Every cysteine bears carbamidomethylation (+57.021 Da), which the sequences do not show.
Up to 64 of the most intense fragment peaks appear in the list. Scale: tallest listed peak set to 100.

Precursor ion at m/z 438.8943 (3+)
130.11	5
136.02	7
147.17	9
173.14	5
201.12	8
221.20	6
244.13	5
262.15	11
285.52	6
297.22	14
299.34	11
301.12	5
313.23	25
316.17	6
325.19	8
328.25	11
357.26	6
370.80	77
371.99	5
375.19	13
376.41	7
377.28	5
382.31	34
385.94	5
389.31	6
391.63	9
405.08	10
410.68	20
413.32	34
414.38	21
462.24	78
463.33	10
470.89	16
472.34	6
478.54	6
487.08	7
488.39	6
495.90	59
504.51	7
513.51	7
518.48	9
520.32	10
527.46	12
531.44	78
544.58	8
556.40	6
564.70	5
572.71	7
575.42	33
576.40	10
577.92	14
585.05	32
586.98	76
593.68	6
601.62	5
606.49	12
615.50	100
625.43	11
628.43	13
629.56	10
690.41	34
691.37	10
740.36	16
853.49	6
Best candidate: GLT[Dehydrated]AYHDISLDK
ID confidence: highly likely, 90%
Other possibilities: nothing close
Chemical formula: C59H91N15O19; Error: -0.4 ppm; Bond coverage: 10 of 11; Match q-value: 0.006; Precursor neutral mass: 1313.661 Da
Peaks accounted for:
130.11	5 [y1-NH3]
136.02	7 [immonium Y]
147.17	9 [y1]
173.14	5 [unassigned]
201.12	8 [unassigned]
221.20	6 [unassigned]
244.13	5 [y2-H2O]
262.15	11 [y2]
285.52	6 [unassigned]
297.22	14 [a4]
299.34	11 [unassigned]
301.12	5 [unassigned]
313.23	25 [b6(2+)]
316.17	6 [unassigned]
325.19	8 [b4]
328.25	11 [unassigned]
357.26	6 [y3-H2O]
370.80	77 [b7(2+)]
371.99	5 [unassigned]
375.19	13 [y3]
376.41	7 [unassigned]
377.28	5 [unassigned]
382.31	34 [y10(3+)]
385.94	5 [unassigned]
389.31	6 [unassigned]
391.63	9 [unassigned]
405.08	10 [unassigned]
410.68	20 [unassigned]
413.32	34 [unassigned]
414.38	21 [unassigned]
462.24	78 [y4]
463.33	10 [y4 iso1]
470.89	16 [b9(2+)]
472.34	6 [unassigned]
478.54	6 [unassigned]
487.08	7 [unassigned]
488.39	6 [b5]
495.90	59 [y8(2+)]
504.51	7 [unassigned]
513.51	7 [unassigned]
518.48	9 [b10-H2O(2+)]
520.32	10 [unassigned]
527.46	12 [b10(2+)]
531.44	78 [y9(2+)]
544.58	8 [unassigned]
556.40	6 [unassigned]
564.70	5 [unassigned]
572.71	7 [y10(2+)]
575.42	33 [y5]
576.40	10 [y5 iso1]
577.92	14 [unassigned]
585.05	32 [b11(2+)]
586.98	76 [unassigned]
593.68	6 [unassigned]
601.62	5 [unassigned]
606.49	12 [unassigned]
615.50	100 [unassigned]
625.43	11 [b6]
628.43	13 [unassigned]
629.56	10 [unassigned]
690.41	34 [y6]
691.37	10 [y6 iso1]
740.36	16 [b7]
853.49	6 [b8]

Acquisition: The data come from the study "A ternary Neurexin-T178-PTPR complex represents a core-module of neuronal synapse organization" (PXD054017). Organisms in this study: Mus musculus and Rattus norvegicus. The sample: material: brain membrane fraction; treatment: affinity purification with anti-NRX1-3; method: Orbitrap Elite, CID top10. Cleavage enzyme: trypsin. Expect fragment mass errors of up to 0.5 m/z.